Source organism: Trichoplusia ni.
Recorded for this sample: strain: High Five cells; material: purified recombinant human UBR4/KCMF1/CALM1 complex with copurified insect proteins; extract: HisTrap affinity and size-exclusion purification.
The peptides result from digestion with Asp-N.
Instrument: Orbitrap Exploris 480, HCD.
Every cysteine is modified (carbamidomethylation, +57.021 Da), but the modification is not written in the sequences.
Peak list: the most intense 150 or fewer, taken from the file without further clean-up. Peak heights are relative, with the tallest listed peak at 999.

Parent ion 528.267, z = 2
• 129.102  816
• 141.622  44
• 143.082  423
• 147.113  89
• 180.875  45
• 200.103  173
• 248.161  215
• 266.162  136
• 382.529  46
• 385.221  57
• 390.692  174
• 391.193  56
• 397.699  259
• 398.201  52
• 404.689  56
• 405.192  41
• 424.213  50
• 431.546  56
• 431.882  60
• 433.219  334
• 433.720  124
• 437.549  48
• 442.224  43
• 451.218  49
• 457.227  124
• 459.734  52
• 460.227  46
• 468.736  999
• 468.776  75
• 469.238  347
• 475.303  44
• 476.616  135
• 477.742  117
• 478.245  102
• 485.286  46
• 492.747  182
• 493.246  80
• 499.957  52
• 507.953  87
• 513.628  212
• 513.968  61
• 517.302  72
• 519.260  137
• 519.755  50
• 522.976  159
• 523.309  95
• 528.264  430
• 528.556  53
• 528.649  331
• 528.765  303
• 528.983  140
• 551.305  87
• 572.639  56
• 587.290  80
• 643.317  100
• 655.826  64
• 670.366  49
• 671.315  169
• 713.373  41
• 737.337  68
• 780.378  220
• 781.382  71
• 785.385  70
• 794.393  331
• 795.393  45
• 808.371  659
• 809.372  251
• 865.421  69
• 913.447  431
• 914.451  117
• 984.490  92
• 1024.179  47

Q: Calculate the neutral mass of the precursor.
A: It is 1054.519 Da, since (m/z − 1.00728) × 2 gives that value.

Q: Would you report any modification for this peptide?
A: No reportable modification.

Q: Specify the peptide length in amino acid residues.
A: A total of 10 residues.

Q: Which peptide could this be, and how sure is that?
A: AAGADREHKT - near certain, 99%

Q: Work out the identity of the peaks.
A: y2 at 248.161, y3 at 385.221, y5 at 670.366, y6 at 785.385, y8 at 913.447, y8^2+ at 457.227, y9 at 984.490, y9^2+ at 492.747, b2 at 143.082, b3 at 200.103, b7 at 671.315, b8 at 808.371, b8^2+ at 404.689, b9^2+ at 468.736, b9-18^2+ at 459.734, b9-17^2+ at 460.227, a7 at 643.317, a8 at 780.378, p-18^2+ at 519.260, p-17^2+ at 519.755, p^2+ at 528.264, internal HK at 266.162, internal REHK at 551.305, b8^2+ iso1 at 405.192, b9^2+ iso1 at 469.238, y9^2+ iso1 at 493.246, p^2+ iso1 at 528.765, a8 iso1 at 781.382, b8 iso1 at 809.372, y8 iso1 at 914.451

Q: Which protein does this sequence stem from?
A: Ankyrin repeat domain-containing protein 17 isoform X1 (LOC113496677, A0A7E5VUF2), residues 384 to 393.

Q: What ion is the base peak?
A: The ion at m/z 468.736 is b9^2+, corresponding to the first 9 residues (AAGADREHK), charge 2+.

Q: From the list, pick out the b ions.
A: b2, b3, b7, b8 and b9.

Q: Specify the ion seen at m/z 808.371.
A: The peak at m/z 808.371 is the ion b8, which here means the first 8 residues (AAGADREH), charge 1+.